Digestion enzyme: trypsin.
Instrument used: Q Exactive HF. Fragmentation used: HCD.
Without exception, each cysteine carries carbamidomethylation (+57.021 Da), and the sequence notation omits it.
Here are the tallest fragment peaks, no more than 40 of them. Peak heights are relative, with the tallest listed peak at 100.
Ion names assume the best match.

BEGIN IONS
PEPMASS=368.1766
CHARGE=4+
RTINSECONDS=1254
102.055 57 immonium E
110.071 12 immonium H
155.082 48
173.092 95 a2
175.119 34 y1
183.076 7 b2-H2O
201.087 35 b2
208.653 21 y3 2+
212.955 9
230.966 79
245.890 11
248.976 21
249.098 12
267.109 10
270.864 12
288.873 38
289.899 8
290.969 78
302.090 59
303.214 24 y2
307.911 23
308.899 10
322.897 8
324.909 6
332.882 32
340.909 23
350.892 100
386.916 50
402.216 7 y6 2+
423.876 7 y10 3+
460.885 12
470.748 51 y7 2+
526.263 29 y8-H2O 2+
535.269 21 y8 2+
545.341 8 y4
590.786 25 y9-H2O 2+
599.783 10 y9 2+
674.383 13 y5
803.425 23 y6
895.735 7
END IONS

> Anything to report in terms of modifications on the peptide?
No modification to report.

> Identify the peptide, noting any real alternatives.
AEAEEHEEELKR
Confidence: confident

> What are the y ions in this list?
y1, y2, y3, y4, y5, y6, y7, y8, y9 and y10.

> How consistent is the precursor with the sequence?
The m/z should be 368.1771 in theory, so the error is -1.4 ppm.

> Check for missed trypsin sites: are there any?
missed=1; after K11.

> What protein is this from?
Nucleolar complex-associated protein 2 (NOC2, Q9ZPV5), residues 54 to 65; it is shared, with other genes numbering 1.